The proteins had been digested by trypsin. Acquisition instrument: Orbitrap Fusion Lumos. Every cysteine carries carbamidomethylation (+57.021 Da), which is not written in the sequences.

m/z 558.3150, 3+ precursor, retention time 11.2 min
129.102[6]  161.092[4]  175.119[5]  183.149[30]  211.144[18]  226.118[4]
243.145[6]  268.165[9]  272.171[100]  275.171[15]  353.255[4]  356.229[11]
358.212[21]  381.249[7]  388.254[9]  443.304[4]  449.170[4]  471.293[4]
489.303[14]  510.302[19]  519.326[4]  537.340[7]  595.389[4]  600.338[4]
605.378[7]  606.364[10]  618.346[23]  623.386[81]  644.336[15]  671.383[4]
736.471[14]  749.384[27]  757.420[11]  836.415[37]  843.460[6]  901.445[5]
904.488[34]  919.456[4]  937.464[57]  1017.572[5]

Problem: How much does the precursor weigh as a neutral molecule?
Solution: 1671.923 Da, from (m/z − 1.00728) × 3.

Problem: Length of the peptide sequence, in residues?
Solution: Residue count: 16.

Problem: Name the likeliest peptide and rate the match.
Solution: NKLPGLITSMETIGAK
Probability correct: 99%

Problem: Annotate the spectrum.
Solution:
ion	m/z
y3	275.171
y4	388.254
y5	489.303
y6	618.346
y7	749.384
y8	836.415
y9	937.464
b2	243.145
b3	356.229
b5	510.302
b6	623.386
b7	736.471
y1-H2O	129.102
y5-H2O	471.293
y6-H2O	600.338
y9-H2O	919.456
b2-NH3	226.118
b6-H2O	605.378
b6-NH3	606.364
a6	595.389
int. LP-CO	183.149
int. LP	211.144
int. LPG	268.165
int. LPGL	381.249
int. TSME	449.170

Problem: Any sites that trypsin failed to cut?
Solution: n = 1; after K2.

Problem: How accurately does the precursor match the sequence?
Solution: theoretical_mz=558.3149; error=+0.1 ppm.

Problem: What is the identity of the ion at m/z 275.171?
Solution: m/z 275.171 = y3; the last 3 residues (GAK), charge 1+.